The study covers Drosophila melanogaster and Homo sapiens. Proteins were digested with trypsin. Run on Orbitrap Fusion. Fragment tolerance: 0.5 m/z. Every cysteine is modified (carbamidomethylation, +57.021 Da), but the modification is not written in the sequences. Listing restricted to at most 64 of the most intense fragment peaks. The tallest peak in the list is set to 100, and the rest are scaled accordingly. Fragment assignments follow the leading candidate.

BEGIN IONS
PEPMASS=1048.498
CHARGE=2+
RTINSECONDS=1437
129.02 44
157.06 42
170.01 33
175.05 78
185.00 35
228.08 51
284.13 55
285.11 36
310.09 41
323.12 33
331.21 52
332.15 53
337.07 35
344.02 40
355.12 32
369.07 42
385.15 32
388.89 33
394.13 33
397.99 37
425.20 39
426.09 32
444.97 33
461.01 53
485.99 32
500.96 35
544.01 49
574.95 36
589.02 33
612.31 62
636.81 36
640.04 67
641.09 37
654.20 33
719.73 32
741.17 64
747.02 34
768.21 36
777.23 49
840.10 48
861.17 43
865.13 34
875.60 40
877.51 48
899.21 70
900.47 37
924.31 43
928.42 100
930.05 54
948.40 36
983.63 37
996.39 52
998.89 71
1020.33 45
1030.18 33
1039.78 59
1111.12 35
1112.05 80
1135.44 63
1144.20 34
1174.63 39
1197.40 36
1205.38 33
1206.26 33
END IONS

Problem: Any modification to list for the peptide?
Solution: No reportable modification.

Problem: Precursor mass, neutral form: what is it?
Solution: Subtract 1.00728 from the m/z and multiply the result by 2: 2094.981 Da.

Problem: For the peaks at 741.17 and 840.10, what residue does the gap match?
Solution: With a residue mass of 99.07, valine (V) matches the gap of 98.93.

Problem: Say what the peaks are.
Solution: 310.09 (y2 +YK) | 425.20 (y3 +D) | 654.20 (y6 +GGD) | 741.17 (y7 +S) | 840.10 (y8 +V) | 1197.40 (y11 +PLF) | 157.06 (b2 +GV) | 228.08 (b3 +A) | 640.04 (b6 +FHQ) | 768.21 (b7 +Q) | 899.21 (b8 +M) | 996.39 (b9 +P) | 129.02 (a2 or y1-H2O) | 1039.78 (precursor-H2O^2+) | 641.09 (b6 M+1)

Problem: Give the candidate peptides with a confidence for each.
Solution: GVAFHQQMPLFVSGGDDYK
Posterior probability: 99%
Could also be: nothing close

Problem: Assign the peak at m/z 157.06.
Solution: m/z 157.06, ion b2, the first 2 residues (GV), charge 1+.

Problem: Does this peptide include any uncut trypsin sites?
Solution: Missed cleavages: none.

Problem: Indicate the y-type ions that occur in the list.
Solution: y2, y3, y6, y7, y8 and y11.

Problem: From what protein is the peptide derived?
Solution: Coatomer subunit alpha (alphaCOP, O77285, Drosophila melanogaster), residues 56 to 74.